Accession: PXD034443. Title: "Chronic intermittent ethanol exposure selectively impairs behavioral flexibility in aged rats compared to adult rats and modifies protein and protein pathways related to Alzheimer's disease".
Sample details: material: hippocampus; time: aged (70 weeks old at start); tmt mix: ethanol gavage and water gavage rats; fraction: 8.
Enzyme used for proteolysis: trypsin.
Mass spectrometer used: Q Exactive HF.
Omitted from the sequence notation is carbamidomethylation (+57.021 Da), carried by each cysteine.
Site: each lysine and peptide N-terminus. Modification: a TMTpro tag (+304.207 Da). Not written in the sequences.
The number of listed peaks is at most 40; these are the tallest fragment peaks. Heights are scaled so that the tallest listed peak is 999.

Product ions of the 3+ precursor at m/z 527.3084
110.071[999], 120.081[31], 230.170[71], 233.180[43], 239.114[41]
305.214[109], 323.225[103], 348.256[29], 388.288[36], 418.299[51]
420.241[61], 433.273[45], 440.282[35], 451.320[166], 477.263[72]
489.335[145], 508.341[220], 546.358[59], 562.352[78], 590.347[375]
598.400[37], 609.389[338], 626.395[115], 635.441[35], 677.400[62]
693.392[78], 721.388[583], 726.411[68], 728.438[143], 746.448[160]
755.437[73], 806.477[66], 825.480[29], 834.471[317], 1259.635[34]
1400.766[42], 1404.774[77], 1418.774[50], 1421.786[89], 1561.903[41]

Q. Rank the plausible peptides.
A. N[+0.9840]GLMLHTGK
Estimated probability: 0.99

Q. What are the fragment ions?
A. 110.071 = immonium H, 721.388 = b(4), 590.347 = b(3), 609.389 = y(3), 834.471 = b(5), 508.341 = y(2), 451.320 = y(1), 746.448 = y(4), 728.438 = y(4)-H2O, 305.214 = intact tag, 693.392 = a(4), 562.352 = a(3), 477.263 = b(2), 806.477 = a(5), 420.241 = b(1), 239.114 = internal HT

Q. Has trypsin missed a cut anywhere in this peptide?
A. Count: 0.